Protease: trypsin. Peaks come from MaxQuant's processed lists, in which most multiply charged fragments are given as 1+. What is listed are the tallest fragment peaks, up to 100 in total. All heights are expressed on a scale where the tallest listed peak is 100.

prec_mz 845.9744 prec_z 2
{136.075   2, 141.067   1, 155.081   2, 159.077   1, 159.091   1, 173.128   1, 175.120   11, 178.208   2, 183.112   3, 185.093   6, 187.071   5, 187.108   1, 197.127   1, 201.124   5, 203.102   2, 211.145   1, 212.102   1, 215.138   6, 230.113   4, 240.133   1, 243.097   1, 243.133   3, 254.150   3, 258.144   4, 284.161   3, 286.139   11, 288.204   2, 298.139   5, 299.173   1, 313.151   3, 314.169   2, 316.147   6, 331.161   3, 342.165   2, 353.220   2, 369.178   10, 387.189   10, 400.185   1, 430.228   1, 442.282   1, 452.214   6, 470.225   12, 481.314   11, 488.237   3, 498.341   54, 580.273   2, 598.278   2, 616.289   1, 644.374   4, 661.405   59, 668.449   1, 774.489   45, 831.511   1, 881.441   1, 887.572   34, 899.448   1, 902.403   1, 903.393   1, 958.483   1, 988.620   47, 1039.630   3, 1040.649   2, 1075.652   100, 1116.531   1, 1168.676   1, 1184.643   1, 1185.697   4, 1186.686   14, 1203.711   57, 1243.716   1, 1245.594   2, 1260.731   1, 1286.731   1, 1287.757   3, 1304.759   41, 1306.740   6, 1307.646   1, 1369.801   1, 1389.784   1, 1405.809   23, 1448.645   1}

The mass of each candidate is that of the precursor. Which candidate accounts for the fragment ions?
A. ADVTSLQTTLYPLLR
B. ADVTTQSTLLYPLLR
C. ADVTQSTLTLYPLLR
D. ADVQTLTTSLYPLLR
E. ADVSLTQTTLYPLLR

Selected: B, ADVTTQSTLLYPLLR. Matched b and y ions: 10 for A, 16 for B, 11 for C, 8 for D and 8 for E.

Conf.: 0.99
Fragment assignments: 175.120 [y1 +R] | 288.204 [y2 +L] | 498.341 [y4 +PL] | 661.405 [y5 +Y] | 774.489 [y6 +L] | 887.572 [y7 +L] | 988.620 [y8 +T] | 1075.652 [y9 +S] | 1203.711 [y10 +Q] | 1304.759 [y11 +T] | 1405.809 [y12 +T] | 187.071 [b2 +AD] | 286.139 [b3 +V] | 387.189 [b4 +T] | 488.237 [b5 +T] | 616.289 [b6 +Q] | 481.314 [y4-NH3] | 644.374 [y5-NH3] | 1185.697 [y10-H2O] | 1186.686 [y10-NH3] | 369.178 [b4-H2O] | 470.225 [b5-H2O] | 598.278 [b6-H2O] | 899.448 [b9-H2O] | 159.077 [a2] | 258.144 [a3] | 173.128 [int. VT-CO] | 183.112 [int. VT-H2O] | 185.093 [int. TT-H2O] | 197.127 [int. TL-H2O] | 201.124 [int. VT] | 203.102 [int. TT] | 211.145 [int. PL] | 212.102 [int. TQ-H2O] | 215.138 [int. TL] | 230.113 [int. TQ] | 313.151 [int. TTQ-H2O] | 331.161 [int. TTQ] | 430.228 [int. VTTQ] | 136.075 [immonium Y]